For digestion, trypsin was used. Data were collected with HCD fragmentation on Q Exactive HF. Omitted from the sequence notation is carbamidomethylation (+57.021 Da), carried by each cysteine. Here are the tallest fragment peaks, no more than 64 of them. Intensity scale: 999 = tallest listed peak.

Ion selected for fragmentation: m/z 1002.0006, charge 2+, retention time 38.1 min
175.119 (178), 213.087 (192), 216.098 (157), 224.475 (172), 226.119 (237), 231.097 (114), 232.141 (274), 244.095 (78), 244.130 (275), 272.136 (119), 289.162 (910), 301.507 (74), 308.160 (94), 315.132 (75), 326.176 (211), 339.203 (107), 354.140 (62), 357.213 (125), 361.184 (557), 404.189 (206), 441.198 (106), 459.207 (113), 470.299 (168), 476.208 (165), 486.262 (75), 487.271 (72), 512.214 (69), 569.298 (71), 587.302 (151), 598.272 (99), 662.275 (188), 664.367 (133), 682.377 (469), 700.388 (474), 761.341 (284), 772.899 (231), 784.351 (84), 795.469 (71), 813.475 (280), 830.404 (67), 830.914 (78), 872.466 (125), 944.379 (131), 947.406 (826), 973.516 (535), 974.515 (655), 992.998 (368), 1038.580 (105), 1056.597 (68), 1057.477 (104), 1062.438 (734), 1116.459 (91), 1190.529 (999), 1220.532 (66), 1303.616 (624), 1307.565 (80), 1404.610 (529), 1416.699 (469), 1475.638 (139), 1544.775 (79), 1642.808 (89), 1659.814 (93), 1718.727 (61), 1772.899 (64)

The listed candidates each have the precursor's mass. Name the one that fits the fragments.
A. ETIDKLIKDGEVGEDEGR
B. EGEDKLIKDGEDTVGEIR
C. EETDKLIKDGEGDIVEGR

(A)
b and y ion matches: 23 for A, 1 for B and 4 for C.

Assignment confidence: 99%
Peak assignments: 175.119 -> y1, 232.141 -> y2, 361.184 -> y3, 476.208 -> y4, 662.275 -> y6, 761.341 -> y7, 947.406 -> y9, 1062.438 -> y10, 1190.529 -> y11, 1303.616 -> y12, 1416.699 -> y13, 1544.775 -> y14, 772.899 -> y14^2, 1659.814 -> y15, 830.404 -> y15^2, 1772.899 -> y16, 231.097 -> b2, 459.207 -> b4, 587.302 -> b5, 700.388 -> b6, 813.475 -> b7, 1056.597 -> b9, 1642.808 -> b15, 213.087 -> b2-H2O, 326.176 -> b3-H2O, 441.198 -> b4-H2O, 569.298 -> b5-H2O, 682.377 -> b6-H2O, 795.469 -> b7-H2O, 1038.580 -> b9-H2O, 992.998 -> prec-H2O^2, 244.130 -> int DK, 357.213 -> int IDK, 470.299 -> int IDKL, 830.914 -> y15^2 iso1